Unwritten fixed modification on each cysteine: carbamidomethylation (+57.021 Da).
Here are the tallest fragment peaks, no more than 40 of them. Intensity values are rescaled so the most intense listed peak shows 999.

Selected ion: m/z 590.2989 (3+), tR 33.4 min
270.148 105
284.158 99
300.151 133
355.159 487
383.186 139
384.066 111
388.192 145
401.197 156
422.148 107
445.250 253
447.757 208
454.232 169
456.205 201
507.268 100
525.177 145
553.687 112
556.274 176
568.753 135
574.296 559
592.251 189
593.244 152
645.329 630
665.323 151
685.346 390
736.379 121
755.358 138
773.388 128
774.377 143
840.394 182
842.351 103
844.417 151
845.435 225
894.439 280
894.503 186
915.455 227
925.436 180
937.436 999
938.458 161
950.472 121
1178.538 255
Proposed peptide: ADLTPEQVAAQAEAAQR - 0.99
Mods: none
Molecular formula: C73H121N23O28
Calculated monoisotopic mass: 1767.8751 Da
Precursor mass error: -0.2 ppm
Share of listed intensity explained: 39%
Protein's organism: Caulobacter vibrioides
Observed mass: 1767.875 Da
Peptide ends: one end was not made by the enzyme
Order not fixed by the main ion series: A1-L3, P5-Q7, A14-R17
Interpreted peaks: 300.151: b3; 355.159: internal-PEQ; 383.186: b4-H2O; 401.197: b4; 445.250: y4; 456.205: internal-TPEQ; 556.274: y5-H2O; 574.296: y5; 645.329: y6; 755.358: b7; 773.388: y7; 844.417: y8; 915.455: y9

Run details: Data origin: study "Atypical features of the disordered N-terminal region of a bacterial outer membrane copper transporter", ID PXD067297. The sample derives from Caulobacter vibrioides NA1000. Sample conditions: strain: NA1000; medium: PYE. The digest was prepared with trypsin. The spectra were recorded on timsTOF Pro.